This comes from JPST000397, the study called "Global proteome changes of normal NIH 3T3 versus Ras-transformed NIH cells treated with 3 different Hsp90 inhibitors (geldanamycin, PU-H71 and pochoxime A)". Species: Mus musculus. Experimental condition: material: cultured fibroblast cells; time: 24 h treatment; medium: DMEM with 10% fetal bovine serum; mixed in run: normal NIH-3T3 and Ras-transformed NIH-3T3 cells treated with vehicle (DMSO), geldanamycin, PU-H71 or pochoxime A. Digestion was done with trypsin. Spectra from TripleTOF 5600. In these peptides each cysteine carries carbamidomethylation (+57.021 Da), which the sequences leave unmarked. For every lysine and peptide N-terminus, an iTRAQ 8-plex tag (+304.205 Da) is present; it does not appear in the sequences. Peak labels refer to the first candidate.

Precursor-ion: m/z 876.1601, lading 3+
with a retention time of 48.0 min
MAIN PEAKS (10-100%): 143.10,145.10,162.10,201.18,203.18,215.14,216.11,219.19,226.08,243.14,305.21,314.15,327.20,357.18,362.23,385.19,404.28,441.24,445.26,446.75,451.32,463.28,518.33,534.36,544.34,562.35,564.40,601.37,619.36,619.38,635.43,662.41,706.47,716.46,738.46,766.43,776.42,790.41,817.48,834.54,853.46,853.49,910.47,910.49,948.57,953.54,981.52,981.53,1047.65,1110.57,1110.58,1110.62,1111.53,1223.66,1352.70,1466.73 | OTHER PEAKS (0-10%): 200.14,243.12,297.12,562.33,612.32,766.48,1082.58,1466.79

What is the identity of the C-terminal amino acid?
K, lysine.

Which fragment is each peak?
451.32	y1
910.49	b7
635.43	y3
948.57	y6
766.43	b5
619.36	b4
706.47	y4
1223.66	b10
564.40	y2
853.46	b6
1466.73	b12
562.35	b3
1047.65	y7
1352.70	b11
305.21	intact tag
463.28	b2
445.26	b2-H2O
362.23	b1
981.53	b8
534.36	a3
544.34	b3-H2O
834.54	y5
1110.58	b9
601.37	b4-H2O
327.20	internal-NLV
1082.58	y18^2+

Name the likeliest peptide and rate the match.
GTVGFSGAELENLVNQAALK
Probability correct: 99%

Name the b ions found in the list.
b1, b2, b3, b4, b5, b6, b7, b8, b9, b10, b11 and b12.

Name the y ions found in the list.
y1, y2, y3, y4, y5, y6, y7 and y18.